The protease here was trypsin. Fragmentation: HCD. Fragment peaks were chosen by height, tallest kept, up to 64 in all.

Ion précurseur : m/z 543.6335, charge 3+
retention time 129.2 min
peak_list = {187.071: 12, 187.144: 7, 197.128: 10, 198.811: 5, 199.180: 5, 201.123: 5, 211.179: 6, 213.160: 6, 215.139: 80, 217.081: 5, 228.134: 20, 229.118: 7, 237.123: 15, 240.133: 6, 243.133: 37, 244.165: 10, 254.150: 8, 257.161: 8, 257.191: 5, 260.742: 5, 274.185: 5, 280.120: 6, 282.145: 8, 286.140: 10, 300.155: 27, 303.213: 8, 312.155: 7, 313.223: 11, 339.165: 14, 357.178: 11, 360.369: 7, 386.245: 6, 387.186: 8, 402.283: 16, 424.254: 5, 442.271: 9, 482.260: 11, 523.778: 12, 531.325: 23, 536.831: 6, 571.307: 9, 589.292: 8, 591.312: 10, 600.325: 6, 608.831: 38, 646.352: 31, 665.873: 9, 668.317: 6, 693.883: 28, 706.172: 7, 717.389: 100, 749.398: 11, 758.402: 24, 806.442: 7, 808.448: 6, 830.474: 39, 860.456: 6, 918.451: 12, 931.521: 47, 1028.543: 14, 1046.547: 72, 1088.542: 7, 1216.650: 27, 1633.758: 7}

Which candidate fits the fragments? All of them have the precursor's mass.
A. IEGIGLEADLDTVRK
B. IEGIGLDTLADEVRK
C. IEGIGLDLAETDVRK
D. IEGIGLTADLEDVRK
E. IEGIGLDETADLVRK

The answer is B. Matched ions (b and y): 10 for A, 15 for B, 11 for C, 11 for D and 11 for E.

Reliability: 0.99
Assigned peaks: 187.071 = internal-EG, 201.123 = internal-LD-CO, 215.139 = a2, 217.081 = internal-DT, 228.134 = internal-GIG, 229.118 = internal-LD, 243.133 = b2, 257.161 = y4-H2O 2+, 282.145 = b3-H2O, 286.140 = internal-GLD, 300.155 = b3, 303.213 = y2, 357.178 = internal-EGIG, 387.186 = internal-GLDT, 402.283 = y3, 523.778 = y9 2+, 531.325 = y4, 608.831 = y11 2+, 646.352 = y5, 693.883 = y13 2+, 717.389 = y6, 749.398 = y14-H2O 2+, 758.402 = y14 2+, 830.474 = y7, 931.521 = y8, 1028.543 = y9-H2O, 1046.547 = y9, 1216.650 = y11